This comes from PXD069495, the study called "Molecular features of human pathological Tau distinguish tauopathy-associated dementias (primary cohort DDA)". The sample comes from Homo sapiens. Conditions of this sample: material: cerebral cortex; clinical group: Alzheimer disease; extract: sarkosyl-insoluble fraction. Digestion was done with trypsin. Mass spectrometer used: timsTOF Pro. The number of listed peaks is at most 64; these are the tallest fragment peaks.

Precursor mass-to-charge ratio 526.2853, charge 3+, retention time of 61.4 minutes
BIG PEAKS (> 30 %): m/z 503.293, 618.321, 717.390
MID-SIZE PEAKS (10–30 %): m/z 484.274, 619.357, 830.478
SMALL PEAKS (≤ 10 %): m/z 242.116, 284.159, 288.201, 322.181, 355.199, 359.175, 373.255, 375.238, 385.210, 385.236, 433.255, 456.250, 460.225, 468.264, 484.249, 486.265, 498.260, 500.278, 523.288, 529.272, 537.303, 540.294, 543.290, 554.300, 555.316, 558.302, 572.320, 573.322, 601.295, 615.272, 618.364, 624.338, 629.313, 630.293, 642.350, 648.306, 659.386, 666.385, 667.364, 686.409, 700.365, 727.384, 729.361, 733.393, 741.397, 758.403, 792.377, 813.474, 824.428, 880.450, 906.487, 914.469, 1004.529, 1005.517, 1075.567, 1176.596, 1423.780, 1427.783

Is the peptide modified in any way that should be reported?
Yes, list propionamide on C7.

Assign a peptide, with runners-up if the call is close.
VTSLTAC(+71.04)LVDQSLR (confidence 99%)

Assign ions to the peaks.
{"288.201": "y2", "359.175": "internal AC(+71.04)L", "375.238": "y3", "460.225": "internal LTAC(+71.04)", "484.274": "b5-18", "486.265": "y4-17", "503.293": "y4", "529.272": "y9-18^2+", "555.316": "b6-18", "573.322": "b6", "601.295": "y5-17", "618.321": "y5", "700.365": "y6-17", "717.390": "y6", "729.361": "b7-18", "830.478": "y7", "1004.529": "y8", "1075.567": "y9", "1176.596": "y10"}

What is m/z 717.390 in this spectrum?
Peak m/z 717.390 -> y6: the last 6 residues (VDQSLR), charge 1+.